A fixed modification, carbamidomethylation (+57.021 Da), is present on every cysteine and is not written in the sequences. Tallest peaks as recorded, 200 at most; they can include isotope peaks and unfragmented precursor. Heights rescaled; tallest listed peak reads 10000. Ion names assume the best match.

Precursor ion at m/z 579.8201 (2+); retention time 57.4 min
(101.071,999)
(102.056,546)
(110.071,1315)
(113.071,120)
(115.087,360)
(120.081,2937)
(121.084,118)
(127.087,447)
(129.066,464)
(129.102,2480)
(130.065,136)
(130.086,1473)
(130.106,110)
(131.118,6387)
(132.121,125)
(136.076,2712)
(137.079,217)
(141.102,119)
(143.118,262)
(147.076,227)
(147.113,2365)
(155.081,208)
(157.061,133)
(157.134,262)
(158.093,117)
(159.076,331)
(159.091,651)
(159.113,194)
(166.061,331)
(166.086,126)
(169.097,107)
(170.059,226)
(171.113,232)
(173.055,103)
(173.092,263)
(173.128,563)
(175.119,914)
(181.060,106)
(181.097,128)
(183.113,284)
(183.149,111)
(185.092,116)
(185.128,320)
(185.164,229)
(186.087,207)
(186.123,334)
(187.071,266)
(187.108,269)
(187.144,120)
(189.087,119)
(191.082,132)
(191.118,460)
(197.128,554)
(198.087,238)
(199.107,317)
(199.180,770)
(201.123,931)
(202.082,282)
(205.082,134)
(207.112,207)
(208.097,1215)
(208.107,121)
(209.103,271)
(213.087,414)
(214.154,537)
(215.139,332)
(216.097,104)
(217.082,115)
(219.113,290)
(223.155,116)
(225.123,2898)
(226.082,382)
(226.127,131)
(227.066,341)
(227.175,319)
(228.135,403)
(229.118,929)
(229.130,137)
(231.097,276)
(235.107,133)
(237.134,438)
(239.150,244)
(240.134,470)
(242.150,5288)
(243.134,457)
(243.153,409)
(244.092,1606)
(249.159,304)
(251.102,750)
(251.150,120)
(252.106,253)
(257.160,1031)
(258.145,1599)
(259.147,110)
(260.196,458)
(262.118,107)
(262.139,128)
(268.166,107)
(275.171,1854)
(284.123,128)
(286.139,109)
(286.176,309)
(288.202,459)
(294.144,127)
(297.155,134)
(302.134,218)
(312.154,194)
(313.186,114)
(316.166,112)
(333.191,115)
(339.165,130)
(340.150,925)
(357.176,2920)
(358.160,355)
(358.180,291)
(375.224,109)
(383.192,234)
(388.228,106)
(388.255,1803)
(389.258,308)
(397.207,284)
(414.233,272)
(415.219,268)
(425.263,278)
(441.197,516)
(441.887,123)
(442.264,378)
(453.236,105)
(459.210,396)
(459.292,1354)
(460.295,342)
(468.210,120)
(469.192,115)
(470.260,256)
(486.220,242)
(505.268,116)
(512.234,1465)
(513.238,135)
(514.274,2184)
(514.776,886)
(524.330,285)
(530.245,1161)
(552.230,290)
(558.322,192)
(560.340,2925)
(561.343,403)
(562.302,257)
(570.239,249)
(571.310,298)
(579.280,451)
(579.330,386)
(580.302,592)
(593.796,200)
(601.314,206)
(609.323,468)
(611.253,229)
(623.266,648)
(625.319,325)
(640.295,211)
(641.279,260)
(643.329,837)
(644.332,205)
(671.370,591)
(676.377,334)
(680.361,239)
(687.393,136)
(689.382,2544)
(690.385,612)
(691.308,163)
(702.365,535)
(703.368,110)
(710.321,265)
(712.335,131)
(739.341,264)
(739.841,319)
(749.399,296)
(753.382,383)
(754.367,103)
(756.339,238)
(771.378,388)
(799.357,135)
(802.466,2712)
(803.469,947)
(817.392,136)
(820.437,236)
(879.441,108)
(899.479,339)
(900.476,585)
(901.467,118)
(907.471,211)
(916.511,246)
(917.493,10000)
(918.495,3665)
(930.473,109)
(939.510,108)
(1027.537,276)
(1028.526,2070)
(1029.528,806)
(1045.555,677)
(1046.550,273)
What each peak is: 101.071 immonium Q | 129.102 y1-H2O | 130.086 y1-NH3 | 130.106 y1-H2O isotope | 147.113 y1 | 155.081 int TA-H2O | 157.134 int AL-CO | 173.092 int TA | 185.128 int AL | 201.123 int DL-CO | 213.087 int Q[+0.9840]T-H2O | 214.154 a2 | 215.139 int LQ[+0.9840]-CO | 216.097 int QD-CO | 225.123 b2-NH3 | 226.127 b2-NH3 isotope | 229.118 int DL | 231.097 int Q[+0.9840]T | 242.150 b2 | 243.134 int LQ[+0.9840] | 243.153 b2 isotope | 244.092 int QD | 257.160 y2-H2O | 258.145 y2-NH3 | 259.147 y2-NH3 isotope | 268.166 int TAL-H2O | 275.171 y2 | 284.123 int Q[+0.9840]TA-H2O | 286.176 int TAL | 302.134 int Q[+0.9840]TA | 313.186 int ALQ | 339.165 b3-H2O | 340.150 b3-NH3 | 357.176 b3 | 358.160 int DLQ[+0.9840] | 358.180 b3 isotope | 388.255 y3 | 389.258 y3 isotope | 414.233 int TALQ | 415.219 int LQ[+0.9840]TA | 442.264 y4-NH3 | 453.236 b4-NH3 | 459.210 int DLQ[+0.9840]T | 459.292 y4 | 460.295 y4 isotope | 470.260 b4 | 486.220 int QDLQ[+0.9840] | 514.274 y9-H2O++ | 514.776 y9-H2O++ isotope | 560.340 y5 | 561.343 y5 isotope | 571.310 precursor-NH3++ | 671.370 y6-H2O | 689.382 y6 | 690.385 y6 isotope | 753.382 b7-H2O | 754.367 b7-NH3 | 802.466 y7 | 803.469 y7 isotope | 899.479 y8-H2O | 917.493 y8 | 918.495 y8 isotope | 1027.537 y9-H2O | 1028.526 y9-NH3 | 1029.528 y9-NH3 isotope | 1045.555 y9 | 1046.550 y9 isotope
Putative IDs:
1) LQDLQ[+0.9840]TALQK (prob. 99%)
PTMs: deamidation on Q5; Formula: C50H87N13O18; Theoretical neutral mass: 1157.6292 Da; Mass error: -3.1 ppm; Species: Homo sapiens; Precursor neutral mass: 1157.626 Da; Stretches of unproven order: none

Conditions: Sample species: Homo sapiens. The proteins were cleaved with trypsin. Method used for fragmentation: HCD.